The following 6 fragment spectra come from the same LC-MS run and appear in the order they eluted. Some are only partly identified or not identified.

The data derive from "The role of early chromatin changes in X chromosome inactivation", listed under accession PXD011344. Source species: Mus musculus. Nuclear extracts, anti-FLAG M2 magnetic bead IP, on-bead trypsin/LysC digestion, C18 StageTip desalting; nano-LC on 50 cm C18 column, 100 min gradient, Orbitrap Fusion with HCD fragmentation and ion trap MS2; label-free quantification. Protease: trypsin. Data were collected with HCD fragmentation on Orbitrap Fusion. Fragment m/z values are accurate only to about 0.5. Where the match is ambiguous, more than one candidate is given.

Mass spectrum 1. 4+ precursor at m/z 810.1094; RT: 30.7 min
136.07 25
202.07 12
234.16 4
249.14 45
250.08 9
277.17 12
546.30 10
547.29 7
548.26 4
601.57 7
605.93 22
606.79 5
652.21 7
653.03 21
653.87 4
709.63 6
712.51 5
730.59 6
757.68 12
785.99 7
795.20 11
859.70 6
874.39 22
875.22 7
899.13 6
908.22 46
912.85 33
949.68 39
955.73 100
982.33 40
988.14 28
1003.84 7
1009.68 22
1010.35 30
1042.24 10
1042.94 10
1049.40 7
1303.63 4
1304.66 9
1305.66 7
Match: LYQDTRGSY[Phospho]GSDPEEEEYRQQLAAHSK - 30% or LYQDTRGS[Phospho]YGSDPEEEEYRQQLAAHSK - 20% or LYQDTRGSYGS[Phospho]DPEEEEYRQQLAAHSK - 20% or LYQDT[Phospho]RGSYGSDPEEEEYRQQLAAHSK - 10%
The doubt is over which residue is modified.
Neutral mass: 3236.408 Da
Fragment annotation under the best match:
136.07 25 Imm-Y
202.07 12 n/a
234.16 4 y2
249.14 45 a2
250.08 9 n/a
277.17 12 b2
546.30 10 n/a
547.29 7 n/a
548.26 4 n/a
601.57 7 y10²⁺
605.93 22 y15³⁺
606.79 5 n/a
652.21 7 n/a
653.03 21 n/a
653.87 4 n/a
709.63 6 n/a
712.51 5 b12²⁺
730.59 6 y12²⁺
757.68 12 n/a
785.99 7 n/a
795.20 11 y13²⁺
859.70 6 y14²⁺
874.39 22 n/a
875.22 7 n/a
899.13 6 y15-H2O²⁺
908.22 46 y15²⁺
912.85 33 n/a
949.68 39 n/a
955.73 100 n/a
982.33 40 n/a
988.14 28 y25³⁺
1003.84 7 n/a
1009.68 22 n/a
1010.35 30 b17-H2O²⁺ or b17-NH3²⁺
1042.24 10 y26³⁺
1042.94 10 n/a
1049.40 7 n/a
1303.63 4 n/a
1304.66 9 n/a
1305.66 7 n/a

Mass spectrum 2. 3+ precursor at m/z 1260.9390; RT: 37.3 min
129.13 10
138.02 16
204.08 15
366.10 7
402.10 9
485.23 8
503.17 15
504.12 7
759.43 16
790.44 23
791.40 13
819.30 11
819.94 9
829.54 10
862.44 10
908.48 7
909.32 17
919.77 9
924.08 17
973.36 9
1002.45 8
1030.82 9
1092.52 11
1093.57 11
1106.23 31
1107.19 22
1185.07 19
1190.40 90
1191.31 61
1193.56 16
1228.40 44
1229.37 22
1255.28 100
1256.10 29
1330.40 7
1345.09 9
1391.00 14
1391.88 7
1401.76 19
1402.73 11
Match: TKGDTPASAGDTLSVPAPAVQHEDTIKTECPNTNEGK at M+1 - 85%
Neutral mass: 3779.795 Da (M+1 peak)
Fragment annotation:
129.13 10 y1-H2O
138.02 16 n/a
204.08 15 y2
366.10 7 n/a
402.10 9 b4
485.23 8 b5-H2O
503.17 15 b5
504.12 7 b5 iso1
759.43 16 y7
790.44 23 n/a
791.40 13 n/a
819.30 11 n/a
819.94 9 n/a
829.54 10 b9
862.44 10 y8
908.48 7 y16²⁺
909.32 17 n/a
919.77 9 n/a
924.08 17 n/a
973.36 9 n/a
1002.45 8 n/a
1030.82 9 n/a
1092.52 11 y10
1093.57 11 n/a
1106.23 31 y20²⁺
1107.19 22 n/a
1185.07 19 n/a
1190.40 90 y22²⁺
1191.31 61 n/a
1193.56 16 n/a
1228.40 44 n/a
1229.37 22 n/a
1255.28 100 n/a
1256.10 29 n/a
1330.40 7 n/a
1345.09 9 b27²⁺
1391.00 14 n/a
1391.88 7 n/a
1401.76 19 b15
1402.73 11 b15 iso1

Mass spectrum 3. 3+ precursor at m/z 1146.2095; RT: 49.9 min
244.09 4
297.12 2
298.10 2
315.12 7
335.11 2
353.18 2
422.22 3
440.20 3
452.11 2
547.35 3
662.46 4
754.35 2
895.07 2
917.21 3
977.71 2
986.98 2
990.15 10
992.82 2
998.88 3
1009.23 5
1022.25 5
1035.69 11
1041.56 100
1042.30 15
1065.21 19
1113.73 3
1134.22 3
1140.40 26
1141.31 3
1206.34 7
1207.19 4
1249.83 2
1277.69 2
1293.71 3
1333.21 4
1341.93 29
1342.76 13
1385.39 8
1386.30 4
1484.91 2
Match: QDAPGPTSPSSPTAVASTQSAEWNKYDDRLMK at M+1 - 35% or QDAPGPTSPSSPTAVASTQSAEWN[Deamidated]KYDDRLMK - 25% or QDAPGPTSPSSPTAVASTQ[Deamidated]SAEWNKYDDRLMK - 20%
Neutral mass: 3435.607 Da (M+1 peak)
Fragment annotation under the best match:
244.09 4 b2
297.12 2 n/a
298.10 2 n/a
315.12 7 b3
335.11 2 n/a
353.18 2 n/a
422.22 3 n/a
440.20 3 n/a
452.11 2 n/a
547.35 3 y4
662.46 4 y5
754.35 2 b8
895.07 2 n/a
917.21 3 n/a
977.71 2 n/a
986.98 2 n/a
990.15 10 y27³⁺
992.82 2 n/a
998.88 3 n/a
1009.23 5 n/a
1022.25 5 y17²⁺
1035.69 11 n/a
1041.56 100 y29³⁺
1042.30 15 n/a
1065.21 19 y30³⁺
1113.73 3 n/a
1134.22 3 n/a
1140.40 26 n/a
1141.31 3 n/a
1206.34 7 y21²⁺
1207.19 4 n/a
1249.83 2 y22²⁺
1277.69 2 b14-NH3
1293.71 3 n/a
1333.21 4 n/a
1341.93 29 y24²⁺
1342.76 13 n/a
1385.39 8 y25²⁺
1386.30 4 n/a
1484.91 2 n/a

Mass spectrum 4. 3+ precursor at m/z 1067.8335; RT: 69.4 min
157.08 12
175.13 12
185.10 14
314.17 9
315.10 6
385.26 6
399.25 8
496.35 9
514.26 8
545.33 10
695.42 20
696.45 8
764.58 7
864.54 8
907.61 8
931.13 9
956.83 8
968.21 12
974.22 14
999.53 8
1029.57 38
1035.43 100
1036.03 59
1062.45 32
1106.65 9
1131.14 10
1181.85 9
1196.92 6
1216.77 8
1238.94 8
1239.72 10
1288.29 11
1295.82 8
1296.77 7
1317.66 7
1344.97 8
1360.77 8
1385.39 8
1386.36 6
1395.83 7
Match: ALEAELDAQHLSETFDNIDNLS[Phospho]PKASHR - 95%
Neutral mass: 3200.479 Da
Fragment annotation:
157.08 12 a2 or y1-H2O
175.13 12 y1
185.10 14 b2
314.17 9 b3
315.10 6 n/a
385.26 6 b4
399.25 8 y3
496.35 9 y9-H3PO4²⁺ or b5-H2O
514.26 8 b5
545.33 10 y9²⁺
695.42 20 y6
696.45 8 y6 iso1
764.58 7 n/a
864.54 8 n/a
907.61 8 n/a
931.13 9 n/a
956.83 8 y17-H3PO4²⁺
968.21 12 n/a
974.22 14 n/a
999.53 8 b18²⁺
1029.57 38 n/a
1035.43 100 parent-H3PO4³⁺
1036.03 59 n/a
1062.45 32 y18²⁺
1106.65 9 y10-H3PO4
1131.14 10 y19²⁺
1181.85 9 y21-H3PO4²⁺
1196.92 6 n/a
1216.77 8 n/a
1238.94 8 y22-H3PO4²⁺
1239.72 10 n/a
1288.29 11 y22²⁺
1295.82 8 y23-H3PO4²⁺
1296.77 7 n/a
1317.66 7 n/a
1344.97 8 y23²⁺
1360.77 8 n/a
1385.39 8 n/a
1386.36 6 n/a
1395.83 7 y25-H3PO4²⁺

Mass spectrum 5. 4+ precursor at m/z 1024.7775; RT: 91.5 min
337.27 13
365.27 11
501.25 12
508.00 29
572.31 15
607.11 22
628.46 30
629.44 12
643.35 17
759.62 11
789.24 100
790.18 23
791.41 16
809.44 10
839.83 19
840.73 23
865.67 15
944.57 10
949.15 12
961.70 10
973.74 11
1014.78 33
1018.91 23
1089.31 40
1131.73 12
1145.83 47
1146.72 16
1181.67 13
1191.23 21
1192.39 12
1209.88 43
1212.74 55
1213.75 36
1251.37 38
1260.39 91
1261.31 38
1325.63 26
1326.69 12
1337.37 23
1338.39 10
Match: RVEDESLDNTWLNRTDTMIQTPGPLPTPQLTSTVLR at M+1 - 70% or RVEDESLDN[Deamidated]TWLNRTDTMIQTPGPLPTPQLTSTVLR - 10% or RVEDESLDNTWLN[Deamidated]RTDTMIQTPGPLPTPQLTSTVLR - 5%
Neutral mass: 4095.081 Da (M+1 peak)
Fragment annotation under the best match:
337.27 13 n/a
365.27 11 n/a
501.25 12 n/a
508.00 29 y9²⁺
572.31 15 n/a
607.11 22 y11²⁺
628.46 30 n/a
629.44 12 n/a
643.35 17 n/a
759.62 11 n/a
789.24 100 y7 or y15²⁺
790.18 23 n/a
791.41 16 n/a
809.44 10 n/a
839.83 19 n/a
840.73 23 b21³⁺
865.67 15 n/a
944.57 10 b8
949.15 12 n/a
961.70 10 n/a
973.74 11 n/a
1014.78 33 y9
1018.91 23 n/a
1089.31 40 b18²⁺
1131.73 12 n/a
1145.83 47 b19²⁺
1146.72 16 n/a
1181.67 13 n/a
1191.23 21 n/a
1192.39 12 n/a
1209.88 43 b20²⁺
1212.74 55 y11
1213.75 36 y11 iso1
1251.37 38 n/a
1260.39 91 b21²⁺
1261.31 38 n/a
1325.63 26 y12
1326.69 12 y12 iso1
1337.37 23 b23²⁺
1338.39 10 n/a

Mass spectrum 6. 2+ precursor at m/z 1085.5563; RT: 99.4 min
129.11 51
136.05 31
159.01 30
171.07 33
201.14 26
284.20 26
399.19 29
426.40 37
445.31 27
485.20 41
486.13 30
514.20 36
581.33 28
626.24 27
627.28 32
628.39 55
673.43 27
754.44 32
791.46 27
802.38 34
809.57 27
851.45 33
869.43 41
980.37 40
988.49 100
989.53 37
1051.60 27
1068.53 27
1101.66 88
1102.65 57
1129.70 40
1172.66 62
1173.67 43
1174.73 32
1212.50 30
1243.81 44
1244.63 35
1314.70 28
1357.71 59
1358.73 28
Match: GLLDDINANAALGEEVEANLK at M+1 - 99%
Neutral mass: 2169.098 Da (M+1 peak)
Fragment annotation:
129.11 51 y1-H2O
136.05 31 n/a
159.01 30 n/a
171.07 33 b2
201.14 26 n/a
284.20 26 b3
399.19 29 b4
426.40 37 n/a
445.31 27 y4
485.20 41 n/a
486.13 30 n/a
514.20 36 b5
581.33 28 n/a
626.24 27 n/a
627.28 32 b6
628.39 55 n/a
673.43 27 y6
754.44 32 n/a
791.46 27 n/a
802.38 34 y7
809.57 27 n/a
851.45 33 n/a
869.43 41 n/a
980.37 40 n/a
988.49 100 y9
989.53 37 y9 iso1
1051.60 27 b11-NH3
1068.53 27 b11
1101.66 88 y10
1102.65 57 y10 iso1
1129.70 40 n/a
1172.66 62 y11
1173.67 43 y11 iso1
1174.73 32 n/a
1212.50 30 n/a
1243.81 44 y12
1244.63 35 y12 iso1
1314.70 28 n/a
1357.71 59 y13
1358.73 28 y13 iso1